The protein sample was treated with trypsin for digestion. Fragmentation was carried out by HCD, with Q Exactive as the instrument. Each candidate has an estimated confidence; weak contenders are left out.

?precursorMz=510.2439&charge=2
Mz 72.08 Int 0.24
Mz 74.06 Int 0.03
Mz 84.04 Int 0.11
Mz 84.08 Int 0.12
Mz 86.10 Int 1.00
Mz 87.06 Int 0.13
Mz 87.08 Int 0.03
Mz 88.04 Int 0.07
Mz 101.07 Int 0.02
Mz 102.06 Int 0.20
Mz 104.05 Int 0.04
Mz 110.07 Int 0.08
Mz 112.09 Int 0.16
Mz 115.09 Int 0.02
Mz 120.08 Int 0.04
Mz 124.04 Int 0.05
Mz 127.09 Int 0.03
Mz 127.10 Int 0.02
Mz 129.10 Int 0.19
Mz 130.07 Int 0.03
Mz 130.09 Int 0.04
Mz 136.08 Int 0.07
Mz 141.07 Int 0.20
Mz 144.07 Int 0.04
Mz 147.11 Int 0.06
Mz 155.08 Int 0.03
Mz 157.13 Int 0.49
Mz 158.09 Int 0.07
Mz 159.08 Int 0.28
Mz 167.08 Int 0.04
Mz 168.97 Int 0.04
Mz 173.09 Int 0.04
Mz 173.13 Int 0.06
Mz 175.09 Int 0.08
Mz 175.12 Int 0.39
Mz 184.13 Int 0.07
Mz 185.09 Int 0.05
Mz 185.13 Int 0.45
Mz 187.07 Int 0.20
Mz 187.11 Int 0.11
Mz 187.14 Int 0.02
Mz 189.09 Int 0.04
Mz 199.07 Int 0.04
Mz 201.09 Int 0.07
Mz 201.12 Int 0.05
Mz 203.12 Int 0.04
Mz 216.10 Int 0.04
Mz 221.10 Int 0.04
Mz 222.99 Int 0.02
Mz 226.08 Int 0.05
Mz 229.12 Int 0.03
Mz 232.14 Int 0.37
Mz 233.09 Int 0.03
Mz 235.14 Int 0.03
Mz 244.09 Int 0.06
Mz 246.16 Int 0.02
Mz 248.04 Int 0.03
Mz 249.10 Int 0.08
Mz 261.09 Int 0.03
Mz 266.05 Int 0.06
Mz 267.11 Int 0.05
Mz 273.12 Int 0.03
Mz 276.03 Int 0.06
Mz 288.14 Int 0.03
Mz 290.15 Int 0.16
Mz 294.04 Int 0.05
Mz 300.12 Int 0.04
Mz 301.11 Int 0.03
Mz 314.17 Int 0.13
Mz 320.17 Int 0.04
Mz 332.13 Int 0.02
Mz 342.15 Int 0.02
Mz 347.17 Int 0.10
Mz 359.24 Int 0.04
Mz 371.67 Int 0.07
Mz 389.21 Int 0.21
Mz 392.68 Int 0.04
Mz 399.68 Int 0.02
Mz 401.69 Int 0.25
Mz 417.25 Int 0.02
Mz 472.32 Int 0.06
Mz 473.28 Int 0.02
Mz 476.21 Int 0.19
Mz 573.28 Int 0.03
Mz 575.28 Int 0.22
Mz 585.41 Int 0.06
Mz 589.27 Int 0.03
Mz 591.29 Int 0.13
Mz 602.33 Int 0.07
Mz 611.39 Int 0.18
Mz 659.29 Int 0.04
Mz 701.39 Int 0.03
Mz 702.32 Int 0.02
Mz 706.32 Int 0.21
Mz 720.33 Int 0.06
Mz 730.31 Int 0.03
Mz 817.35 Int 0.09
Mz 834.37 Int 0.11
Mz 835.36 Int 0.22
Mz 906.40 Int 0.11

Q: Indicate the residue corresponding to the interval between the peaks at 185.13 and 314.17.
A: Peak-to-peak difference 129.04; matches glutamate (E), residue mass 129.04.

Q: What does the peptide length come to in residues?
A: Number of residues: 9.

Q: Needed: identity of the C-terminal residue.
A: It is arginine (R).

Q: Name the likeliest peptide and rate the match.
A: LAEMVEDGR
Confidence: very strong, 99%

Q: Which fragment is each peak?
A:
- 72.08: V immonium
- 84.04: E-H2O immonium
- 86.10: L/I immonium
- 88.04: D immonium
- 102.06: E immonium
- 104.05: M immonium
- 112.09: R-NH3 immonium
- 157.13: a2
- 158.09: y1-NH3
- 173.09: internal AE-CO
- 175.12: y1
- 185.13: b2
- 201.09: internal AE
- 201.12: internal VE-CO
- 229.12: internal VE
- 232.14: y2
- 233.09: internal EM-CO
- 261.09: internal EM
- 288.14: y5 2+
- 314.17: b3
- 332.13: internal AEM
- 347.17: y3
- 476.21: y4
- 575.28: y5
- 706.32: y6
- 817.35: y7-H2O
- 835.36: y7
- 906.40: y8